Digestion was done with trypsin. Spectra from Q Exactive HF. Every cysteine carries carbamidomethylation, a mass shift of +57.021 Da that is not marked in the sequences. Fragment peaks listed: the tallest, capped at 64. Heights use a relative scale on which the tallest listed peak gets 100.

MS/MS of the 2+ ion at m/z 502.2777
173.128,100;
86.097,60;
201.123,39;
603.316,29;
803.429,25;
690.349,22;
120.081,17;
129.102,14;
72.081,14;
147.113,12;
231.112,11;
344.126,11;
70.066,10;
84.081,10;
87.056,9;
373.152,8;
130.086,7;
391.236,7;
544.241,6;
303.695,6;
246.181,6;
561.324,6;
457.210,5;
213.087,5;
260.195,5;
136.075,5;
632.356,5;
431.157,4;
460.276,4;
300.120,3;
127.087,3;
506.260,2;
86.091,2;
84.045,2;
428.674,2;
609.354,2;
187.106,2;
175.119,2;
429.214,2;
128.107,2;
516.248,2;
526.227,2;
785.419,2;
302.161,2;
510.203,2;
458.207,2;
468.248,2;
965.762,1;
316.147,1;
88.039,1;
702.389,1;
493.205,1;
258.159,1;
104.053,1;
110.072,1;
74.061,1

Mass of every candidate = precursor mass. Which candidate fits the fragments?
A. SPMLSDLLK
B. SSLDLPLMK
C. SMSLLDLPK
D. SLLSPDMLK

D
Matched b and y ions by option: 4 for A, 2 for B, 1 for C and 9 for D.

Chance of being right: 99%
Peak identities: 173.128 -> a2, 86.097 -> Imm-L/I, 201.123 -> b2, 603.316 -> y5, 803.429 -> y7, 690.349 -> y6, 129.102 -> y1-H2O, 147.113 -> y1, 344.126 -> internal PDM, 70.066 -> Imm-P, 84.081 -> Imm-K-NH3, 130.086 -> y1-NH3, 391.236 -> y3, 457.210 -> internal PDML, 213.087 -> internal PD, 260.195 -> y2, 431.157 -> internal SPDM, 300.120 -> internal SPD, 506.260 -> y4, 785.419 -> y7-H2O, 302.161 -> y5^2+, 88.039 -> Imm-D, 104.053 -> Imm-M